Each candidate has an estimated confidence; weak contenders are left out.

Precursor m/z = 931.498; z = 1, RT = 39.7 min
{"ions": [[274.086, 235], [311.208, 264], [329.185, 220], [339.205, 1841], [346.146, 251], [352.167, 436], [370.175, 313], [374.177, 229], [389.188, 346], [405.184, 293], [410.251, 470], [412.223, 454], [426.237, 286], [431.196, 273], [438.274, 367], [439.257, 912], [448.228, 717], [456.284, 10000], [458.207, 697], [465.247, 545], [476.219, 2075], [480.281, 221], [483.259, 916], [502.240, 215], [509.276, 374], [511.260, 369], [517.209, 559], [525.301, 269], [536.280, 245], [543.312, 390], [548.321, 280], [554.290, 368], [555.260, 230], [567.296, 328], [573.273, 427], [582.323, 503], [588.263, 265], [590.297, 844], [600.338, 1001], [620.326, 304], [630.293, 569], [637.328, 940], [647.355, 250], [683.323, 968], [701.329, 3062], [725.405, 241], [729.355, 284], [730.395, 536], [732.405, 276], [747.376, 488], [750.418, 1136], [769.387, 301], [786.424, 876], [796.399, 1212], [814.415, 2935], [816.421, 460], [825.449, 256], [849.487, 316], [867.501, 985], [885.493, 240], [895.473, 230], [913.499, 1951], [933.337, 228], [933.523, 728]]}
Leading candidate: ALM(ox)GSPQLV
Confidence: 0.99
Monoisotopic mass: 930.4845 Da; Explained intensity: 70%; Backbone bonds with an ion: 7 of 8; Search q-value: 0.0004; Taxon: Homo sapiens
Labelled peaks:
456.284 y4
701.329 b7
814.415 b8
476.219 b5
339.205 int(PQL)
796.399 b8-H2O
750.418 b8-CH4SO
600.338 y6
867.501 p-CH4SO
683.323 b7-H2O
637.328 b7-CH4SO
439.257 y4-NH3
786.424 a8
448.228 a5
458.207 b5-H2O
582.323 y6-H2O
747.376 y7
412.223 b5-CH4SO
573.273 b6
543.312 y5
509.276 b6-CH4SO
438.274 y4-H2O
389.188 b4
370.175 int(GSPQ)
405.184 int(LM(ox)GS)
426.237 int(SPQL)
729.355 y7-H2O
525.301 y5-H2O
555.260 b6-H2O

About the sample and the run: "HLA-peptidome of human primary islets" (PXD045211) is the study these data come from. The sample was sourced from Homo sapiens. Islets lysed by bead beating in IGEPAL buffer; HLA-I complexes immunoprecipitated with W6/32 beads, peptides acid-eluted, 5 kDa filtered, C18 cleaned; nanoElute Aurora C18 60 min gradient on timsTOF SCP, DDA-PASEF. Undigested sample; no protease applied. MS instrument: timsTOF SCP.